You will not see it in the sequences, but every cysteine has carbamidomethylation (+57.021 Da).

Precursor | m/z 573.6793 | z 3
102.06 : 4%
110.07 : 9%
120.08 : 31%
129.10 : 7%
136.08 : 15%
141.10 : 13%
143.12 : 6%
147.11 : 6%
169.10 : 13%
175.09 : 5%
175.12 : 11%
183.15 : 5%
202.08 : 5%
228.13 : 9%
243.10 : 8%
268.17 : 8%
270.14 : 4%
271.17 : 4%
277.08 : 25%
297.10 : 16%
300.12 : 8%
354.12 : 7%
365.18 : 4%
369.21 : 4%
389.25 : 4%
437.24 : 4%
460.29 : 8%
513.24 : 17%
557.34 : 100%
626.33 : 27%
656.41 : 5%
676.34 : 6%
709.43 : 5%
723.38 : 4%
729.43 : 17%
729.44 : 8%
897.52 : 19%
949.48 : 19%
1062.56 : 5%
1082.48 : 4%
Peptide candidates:
1) LNIPITGIPAPAVIW(+15.99)K, 25%
2) LNIPITGIPAP(+15.99)AVIWK, 15%
3) other, 60%
Too few site-determining ions to place the modification firmly.
Matched peaks, assuming the first: [(129.10, "y1-H2O"), (147.11, "y1"), (228.13, "b2"), (709.43, "b7"), (729.43, "y6"), (897.52, "y8")]

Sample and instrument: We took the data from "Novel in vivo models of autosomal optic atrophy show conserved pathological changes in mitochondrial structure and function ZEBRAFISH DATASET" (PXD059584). Species: Danio rerio. 25 larval heads lysed in LYSE buffer with beads and sonication; iST kit (PreOmics) digestion; C18 nano-LC (Ultimate 3000 RSLCnano) on Q Exactive, HCD; MaxQuant label-free quantification. Recorded for this sample: material: larval heads. The digest was prepared with trypsin. The mass spectrometer used for acquisition was Q Exactive. Where isotope peaks gave a fragment's charge, it was converted to its singly charged m/z.